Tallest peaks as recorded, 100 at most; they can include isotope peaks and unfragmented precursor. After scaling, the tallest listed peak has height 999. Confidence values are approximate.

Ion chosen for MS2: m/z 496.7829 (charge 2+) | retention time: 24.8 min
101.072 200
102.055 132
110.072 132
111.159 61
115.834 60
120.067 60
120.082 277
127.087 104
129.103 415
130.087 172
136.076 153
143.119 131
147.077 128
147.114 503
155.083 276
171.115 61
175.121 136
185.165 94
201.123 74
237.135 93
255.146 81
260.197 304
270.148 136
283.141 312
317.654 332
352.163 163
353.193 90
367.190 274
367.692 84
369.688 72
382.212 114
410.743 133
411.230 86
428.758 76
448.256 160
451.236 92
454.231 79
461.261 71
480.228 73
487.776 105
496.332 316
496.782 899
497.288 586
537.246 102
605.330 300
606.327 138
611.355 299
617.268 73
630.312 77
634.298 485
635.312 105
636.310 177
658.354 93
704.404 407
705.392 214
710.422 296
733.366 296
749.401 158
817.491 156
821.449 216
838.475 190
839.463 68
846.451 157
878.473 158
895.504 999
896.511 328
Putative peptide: PGQVDHVLK (confidence 99%)
Elemental formula: C44H73N13O13 | Monoisotopic mass: 991.5451 Da | Mass error: +6.2 ppm | Cleavages seen: 7 of 8 | Termini: one end was not made by the enzyme
Marked peaks:
101.072,immonium Q
110.072,immonium H
127.087,a2
129.103,y1-18
130.087,y1-17
147.114,y1
155.083,b2
237.135,int. HV
255.146,a3
260.197,y2
283.141,b3
317.654,b6^2
352.163,int. VDH
367.190,b7^2
367.692,b7^2+i
382.212,b4
410.743,y7-18^2
411.230,y7-17^2
448.256,y8^2
451.236,int. VDHV
487.776,prec-18^2
496.782,prec^2
497.288,prec^2+i
611.355,y5
617.268,b6-17
634.298,b6
710.422,y6
733.366,b7
821.449,y7-17
838.475,y7
846.451,b8
878.473,y8-17
895.504,y8
896.511,y8+i

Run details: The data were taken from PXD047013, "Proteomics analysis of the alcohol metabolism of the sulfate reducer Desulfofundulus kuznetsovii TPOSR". The sample was sourced from Desulfofundulus sp. TPOSR. Experimental condition: strain: TPOSR (DSM 110707); genome: GCF_011393055.1; material: cells; treatment: lactate (20 mM) as electron donor; time: mid-exponential phase. The protein sample was treated with trypsin for digestion. Instrument = Orbitrap Exploris 480; fragmentation = HCD.